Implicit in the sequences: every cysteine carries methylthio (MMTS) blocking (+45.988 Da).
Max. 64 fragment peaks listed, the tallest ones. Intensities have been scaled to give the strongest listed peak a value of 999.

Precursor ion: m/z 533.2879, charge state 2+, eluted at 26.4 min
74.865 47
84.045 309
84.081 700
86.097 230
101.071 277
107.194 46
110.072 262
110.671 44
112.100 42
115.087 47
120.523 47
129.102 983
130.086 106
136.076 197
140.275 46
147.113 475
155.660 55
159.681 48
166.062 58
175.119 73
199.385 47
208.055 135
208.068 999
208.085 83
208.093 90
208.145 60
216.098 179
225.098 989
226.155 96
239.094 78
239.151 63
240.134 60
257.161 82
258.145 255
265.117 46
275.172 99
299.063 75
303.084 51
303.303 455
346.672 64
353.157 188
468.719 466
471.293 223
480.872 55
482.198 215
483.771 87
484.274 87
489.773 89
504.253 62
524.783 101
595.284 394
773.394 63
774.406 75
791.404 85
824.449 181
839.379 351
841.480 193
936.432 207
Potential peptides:
1. SHQELPVQK, probability 99%
Mods: none | Monoisotopic mass: 1064.5615 Da | Backbone bonds with an ion: 8 of 8 | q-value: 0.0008 | From protein: Protein SLX4IP (Slx4ip, Q9D7Y9) | Measured neutral mass: 1064.561 Da
Assignments: 147.113 (y1+), 275.172 (y2+), 471.293 (y4+), 841.480 (y7+), 489.773 (y8++), 225.098 (b2+), 353.157 (b3+), 482.198 (b4+), 595.284 (b5+), 346.672 (b6++), 791.404 (b7+), 129.102 (y1-H2O+), 130.086 (y1-NH3+), 257.161 (y2-H2O+), 258.145 (y2-NH3+), 824.449 (y7-NH3+), 773.394 (b7-H2O+), 84.045 (E-H2O immonium), 84.081 (K-NH3 immonium), 86.097 (L/I immonium), 101.071 (Q immonium), 110.072 (H immonium)

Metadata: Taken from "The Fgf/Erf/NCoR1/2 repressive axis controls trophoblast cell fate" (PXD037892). The sample under study is from Mus musculus. Conditions of this sample: strain: TSGFP trophoblast stem cell line; material: trophoblast stem cells; genotype: Tbl1x-3xFlag overexpression; treatment: PD0325901; dose: 3 µM; extract: anti-FLAG co-immunoprecipitation of nuclear extract, on-bead digest; method: Q Exactive HF. For digestion, trypsin was used. Fragmentation = HCD.